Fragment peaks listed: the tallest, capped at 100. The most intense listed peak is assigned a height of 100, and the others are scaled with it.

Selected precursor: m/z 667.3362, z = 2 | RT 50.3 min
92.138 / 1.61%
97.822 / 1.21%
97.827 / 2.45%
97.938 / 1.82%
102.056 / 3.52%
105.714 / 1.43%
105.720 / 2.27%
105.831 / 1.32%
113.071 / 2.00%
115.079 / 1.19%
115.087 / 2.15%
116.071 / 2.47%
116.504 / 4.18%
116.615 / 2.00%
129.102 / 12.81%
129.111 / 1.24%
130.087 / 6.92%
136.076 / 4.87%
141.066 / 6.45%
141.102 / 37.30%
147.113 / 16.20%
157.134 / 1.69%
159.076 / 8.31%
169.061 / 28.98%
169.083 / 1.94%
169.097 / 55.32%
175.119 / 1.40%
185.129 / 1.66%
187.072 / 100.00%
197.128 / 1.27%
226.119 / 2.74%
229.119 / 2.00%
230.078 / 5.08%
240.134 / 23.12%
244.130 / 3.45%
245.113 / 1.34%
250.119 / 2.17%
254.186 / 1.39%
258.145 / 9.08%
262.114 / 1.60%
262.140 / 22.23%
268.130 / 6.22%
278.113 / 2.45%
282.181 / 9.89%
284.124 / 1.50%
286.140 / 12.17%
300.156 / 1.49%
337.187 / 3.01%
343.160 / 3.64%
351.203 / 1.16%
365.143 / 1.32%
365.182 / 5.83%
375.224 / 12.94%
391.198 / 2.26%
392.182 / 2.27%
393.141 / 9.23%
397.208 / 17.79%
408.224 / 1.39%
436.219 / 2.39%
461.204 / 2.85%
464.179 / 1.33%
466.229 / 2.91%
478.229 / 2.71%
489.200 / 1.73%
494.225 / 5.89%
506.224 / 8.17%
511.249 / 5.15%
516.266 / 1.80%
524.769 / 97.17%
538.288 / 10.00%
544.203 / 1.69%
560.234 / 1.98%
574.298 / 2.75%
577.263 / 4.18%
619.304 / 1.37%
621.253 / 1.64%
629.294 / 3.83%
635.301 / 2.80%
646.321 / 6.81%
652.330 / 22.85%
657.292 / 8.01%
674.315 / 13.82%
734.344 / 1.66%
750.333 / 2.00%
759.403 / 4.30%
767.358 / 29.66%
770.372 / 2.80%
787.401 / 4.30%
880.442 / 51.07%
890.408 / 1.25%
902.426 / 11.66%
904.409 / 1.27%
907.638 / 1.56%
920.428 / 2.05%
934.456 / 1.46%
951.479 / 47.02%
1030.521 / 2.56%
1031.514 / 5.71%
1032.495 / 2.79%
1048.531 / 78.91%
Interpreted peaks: [(147.113, "y1"), (262.140, "y2"), (375.224, "y3"), (538.288, "y4"), (652.330, "y5"), (767.358, "y6"), (880.442, "y7"), (951.479, "y8"), (1048.531, "y9"), (524.769, "y9^2+"), (574.298, "y10^2+"), (187.072, "b2"), (286.140, "b3"), (129.102, "y1-18"), (130.087, "y1-17"), (244.130, "y2-18"), (245.113, "y2-17"), (635.301, "y5-17"), (750.333, "y6-17"), (934.456, "y8-17"), (1030.521, "y9-18"), (1031.514, "y9-17"), (169.061, "b2-18"), (268.130, "b3-18"), (365.182, "b4-18"), (436.219, "b5-18"), (102.056, "a1"), (159.076, "a2"), (258.145, "a3"), (141.102, "internal PA-28"), (157.134, "internal AL-28"), (169.097, "internal PA"), (185.129, "internal AL"), (197.128, "internal VP"), (229.119, "internal LD"), (230.078, "internal DN"), (250.119, "internal NY-28"), (278.113, "internal NY"), (282.181, "internal PAL"), (300.156, "internal ALD"), (343.160, "internal LDN"), (391.198, "internal NYL"), (392.182, "internal YLD"), (393.141, "internal DNY"), (397.208, "internal PALD"), (506.224, "internal LDNY"), (511.249, "internal PALDN"), (674.315, "internal PALDNY"), (136.076, "Imm-Y")]
Proposed sequence: EGVPALDNYLDK (confident)
Mods: none
Chemical formula: C59H92N14O21
Precursor error: +1.3 ppm
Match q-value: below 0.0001
Precursor neutral mass: 1332.658 Da
Order not fixed by the main ion series: E1-G2

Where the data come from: The peptides come from proteins digested with trypsin. The fragmentation method was HCD.